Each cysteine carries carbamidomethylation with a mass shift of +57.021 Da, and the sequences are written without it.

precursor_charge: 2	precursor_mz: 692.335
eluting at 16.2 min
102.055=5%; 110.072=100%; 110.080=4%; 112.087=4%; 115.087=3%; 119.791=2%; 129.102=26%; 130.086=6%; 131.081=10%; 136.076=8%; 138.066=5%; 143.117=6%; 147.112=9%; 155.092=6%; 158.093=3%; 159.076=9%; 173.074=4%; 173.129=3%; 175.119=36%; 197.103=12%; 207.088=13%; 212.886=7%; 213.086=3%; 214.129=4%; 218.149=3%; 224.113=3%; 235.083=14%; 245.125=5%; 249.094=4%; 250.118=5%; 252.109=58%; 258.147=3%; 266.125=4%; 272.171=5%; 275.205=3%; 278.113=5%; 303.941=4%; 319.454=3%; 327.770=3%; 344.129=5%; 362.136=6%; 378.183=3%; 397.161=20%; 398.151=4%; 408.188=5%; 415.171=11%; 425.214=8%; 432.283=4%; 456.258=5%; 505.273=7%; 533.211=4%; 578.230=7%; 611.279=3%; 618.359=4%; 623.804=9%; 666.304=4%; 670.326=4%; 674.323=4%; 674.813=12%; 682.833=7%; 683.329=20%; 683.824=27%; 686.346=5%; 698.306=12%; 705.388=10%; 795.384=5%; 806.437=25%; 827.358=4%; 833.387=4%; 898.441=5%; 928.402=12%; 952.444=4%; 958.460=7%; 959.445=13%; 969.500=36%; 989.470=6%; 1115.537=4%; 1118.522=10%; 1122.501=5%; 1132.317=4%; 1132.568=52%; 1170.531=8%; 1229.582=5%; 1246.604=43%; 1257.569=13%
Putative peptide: HNYYTSISKDR [99%]
PTMs: none
Molecular formula: C60H90N18O20
Calculated monoisotopic mass: 1382.6579 Da
Intensity explained: 59%
Bonds covered: 8 of 10
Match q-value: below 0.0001
Species: Mus musculus
Precursor neutral mass: 1382.655 Da
Order not fixed by the main ion series: S8-D10
Fragment annotation: 110.072: imm H | 252.109: b(2) | 1132.568: y(9) | 1246.604: y(10) | 969.500: y(8) | 175.119: y(1) | 683.824: p-NH3^2 | 806.437: y(7) | 683.329: p-H2O^2 | 397.161: b(3)-H2O | 235.083: b(2)-NH3 | 415.171: b(3) | 705.388: y(6) | 623.804: y(10)^2 | 136.076: imm Y | 505.273: y(4) | 578.230: b(4) | 1229.582: y(10)-NH3 | 278.113: NY internal | 250.118: NY-CO internal | 618.359: y(5) | 398.151: b(3)-NH3 | 1115.537: y(9)-NH3 | 112.087: imm R-NH3 | 158.093: y(1)-NH3 | 224.113: a(2)
Likely interfering peptide: GRLQTESGEYSR/2 at m/z 691.83, with 214.129: b(2) | 425.214: y(3) | 611.279: y(5) | 698.306: y(6) | 827.358: y(7) | 928.402: y(8) | 958.460: b(9)

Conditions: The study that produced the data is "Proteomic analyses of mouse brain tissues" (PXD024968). Sample: Mus musculus. The enzyme used for digestion was trypsin. Peptides were fragmented with HCD and the spectra were recorded on Q Exactive HF.